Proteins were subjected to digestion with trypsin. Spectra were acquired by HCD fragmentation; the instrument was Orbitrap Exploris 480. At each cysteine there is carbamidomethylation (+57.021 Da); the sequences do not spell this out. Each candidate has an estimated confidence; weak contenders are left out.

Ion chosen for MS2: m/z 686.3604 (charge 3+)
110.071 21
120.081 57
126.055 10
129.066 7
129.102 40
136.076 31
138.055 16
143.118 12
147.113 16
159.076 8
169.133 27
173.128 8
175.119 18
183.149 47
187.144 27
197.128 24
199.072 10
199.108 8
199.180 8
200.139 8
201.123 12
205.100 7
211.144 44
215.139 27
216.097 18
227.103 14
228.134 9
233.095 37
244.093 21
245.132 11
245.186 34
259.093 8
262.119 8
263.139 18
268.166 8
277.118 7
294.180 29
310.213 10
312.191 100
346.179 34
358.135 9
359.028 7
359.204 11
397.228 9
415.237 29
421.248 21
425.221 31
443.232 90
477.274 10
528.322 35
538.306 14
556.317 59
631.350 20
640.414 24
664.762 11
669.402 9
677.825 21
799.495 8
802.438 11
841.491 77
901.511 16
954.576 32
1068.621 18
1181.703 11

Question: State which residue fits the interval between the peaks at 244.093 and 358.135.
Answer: Difference 114.042, in line with asparagine (N) (residue mass 114.043).

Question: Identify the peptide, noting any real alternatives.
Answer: {"NENFEEIINLPIGSKPSR": "confident"}

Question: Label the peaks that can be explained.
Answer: 120.081 imm. F; 175.119 y1; 216.097 a2; 244.093 b2; 268.166 PIG internal; 358.135 b3; 359.204 y3; 421.248 y8++; 556.317 y5-H2O; 631.350 y6; 841.491 y8; 954.576 y9; 1068.621 y10; 1181.703 y11

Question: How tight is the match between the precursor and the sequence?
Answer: Theoretical m/z = 686.3602, thus error = +0.2 ppm.

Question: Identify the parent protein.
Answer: Microtubule associated protein 7 (MAP7, A0AAF6DLK6), residues 710 to 727.